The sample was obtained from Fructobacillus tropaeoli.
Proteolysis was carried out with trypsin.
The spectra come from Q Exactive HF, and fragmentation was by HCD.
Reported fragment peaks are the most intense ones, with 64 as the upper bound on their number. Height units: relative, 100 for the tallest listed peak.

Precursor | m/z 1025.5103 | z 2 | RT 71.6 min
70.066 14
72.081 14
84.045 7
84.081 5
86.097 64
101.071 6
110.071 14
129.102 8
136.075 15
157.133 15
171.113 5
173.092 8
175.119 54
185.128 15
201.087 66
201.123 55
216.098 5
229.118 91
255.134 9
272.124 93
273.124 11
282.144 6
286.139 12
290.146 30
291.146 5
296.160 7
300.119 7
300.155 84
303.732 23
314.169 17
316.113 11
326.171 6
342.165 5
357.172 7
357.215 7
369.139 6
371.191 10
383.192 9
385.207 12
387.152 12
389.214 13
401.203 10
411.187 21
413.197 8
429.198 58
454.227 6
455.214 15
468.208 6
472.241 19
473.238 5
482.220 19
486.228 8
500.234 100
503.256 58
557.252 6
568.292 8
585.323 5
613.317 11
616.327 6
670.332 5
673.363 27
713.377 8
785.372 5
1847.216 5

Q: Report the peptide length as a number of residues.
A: The peptide has 19 residues.

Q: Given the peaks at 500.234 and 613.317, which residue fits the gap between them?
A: The gap comes to 113.083. The residue that fits is leucine or isoleucine (L/I), residue mass 113.084.

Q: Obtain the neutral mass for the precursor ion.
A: Take the m/z, subtract 1.00728, multiply what remains by 2, and you get 2049.006 Da.

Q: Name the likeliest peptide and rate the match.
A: DLAEAIGDLTNTYGINVDR
Reliability: confident
Not ruled out: none found

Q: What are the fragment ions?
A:
72.081  V immonium
84.045  E-H2O immonium
86.097  L/I immonium
136.075  Y immonium
157.133  int(LA-CO)
171.113  int(IG)
173.092  int(AE-CO)
175.119  y1
185.128  int(LA)
201.087  int(AE)
201.123  a2
216.098  int(TN)
229.118  b2
272.124  int(AEA)
282.144  b3-H2O
286.139  int(IGD)
290.146  y2
296.160  int(LAE-H2O)
300.155  b3
314.169  int(LAE)
371.191  int(EAIG)
385.207  int(LAEA)
389.214  y3
401.203  a4
411.187  b4-H2O
429.198  b4
472.241  a5
482.220  b5-H2O
486.228  y4-NH3
500.234  b5
503.256  y4
585.323  a6
613.317  b6
673.363  y6
785.372  b8

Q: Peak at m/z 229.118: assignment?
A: mz=229.118; ion=b2; description=the first 2 residues (DL), charge 1+

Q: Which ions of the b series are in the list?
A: b2, b3, b4, b5, b6 and b8.

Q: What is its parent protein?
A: Stomatin/prohibitin superfamily (HflC) (R53137_KAKDMLNK_00620, A0ABM9MSF9), residues 136 to 154 (other genes whose proteins hold it: 1).

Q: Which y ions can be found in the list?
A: y1, y2, y3, y4 and y6.